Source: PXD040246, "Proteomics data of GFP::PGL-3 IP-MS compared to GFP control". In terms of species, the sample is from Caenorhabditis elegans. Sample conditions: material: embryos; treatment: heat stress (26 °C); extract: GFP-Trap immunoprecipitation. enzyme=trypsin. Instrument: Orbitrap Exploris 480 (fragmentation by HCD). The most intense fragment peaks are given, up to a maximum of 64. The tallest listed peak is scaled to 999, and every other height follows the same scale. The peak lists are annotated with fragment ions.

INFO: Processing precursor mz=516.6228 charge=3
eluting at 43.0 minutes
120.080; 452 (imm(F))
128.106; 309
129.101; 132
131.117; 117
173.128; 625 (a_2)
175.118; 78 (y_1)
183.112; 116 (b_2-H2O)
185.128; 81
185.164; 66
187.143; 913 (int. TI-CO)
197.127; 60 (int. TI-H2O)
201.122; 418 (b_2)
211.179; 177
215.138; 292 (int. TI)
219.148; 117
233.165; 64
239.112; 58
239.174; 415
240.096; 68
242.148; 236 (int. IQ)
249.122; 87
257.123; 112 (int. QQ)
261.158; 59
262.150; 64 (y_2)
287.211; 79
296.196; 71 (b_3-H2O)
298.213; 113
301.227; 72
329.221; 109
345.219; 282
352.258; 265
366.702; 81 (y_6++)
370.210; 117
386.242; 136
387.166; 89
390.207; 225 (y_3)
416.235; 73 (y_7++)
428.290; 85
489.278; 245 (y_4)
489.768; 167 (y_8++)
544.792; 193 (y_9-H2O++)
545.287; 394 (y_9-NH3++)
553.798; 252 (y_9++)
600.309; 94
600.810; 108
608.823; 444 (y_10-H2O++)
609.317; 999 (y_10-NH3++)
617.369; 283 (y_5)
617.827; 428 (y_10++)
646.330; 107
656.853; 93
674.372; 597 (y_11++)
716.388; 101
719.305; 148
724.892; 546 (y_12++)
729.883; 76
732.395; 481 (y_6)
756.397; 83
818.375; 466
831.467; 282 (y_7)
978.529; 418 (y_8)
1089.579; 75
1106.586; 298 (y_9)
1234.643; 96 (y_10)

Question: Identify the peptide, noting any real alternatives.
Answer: VTIQQFVDKVQSR
ID confidence: firm
Other candidates: none close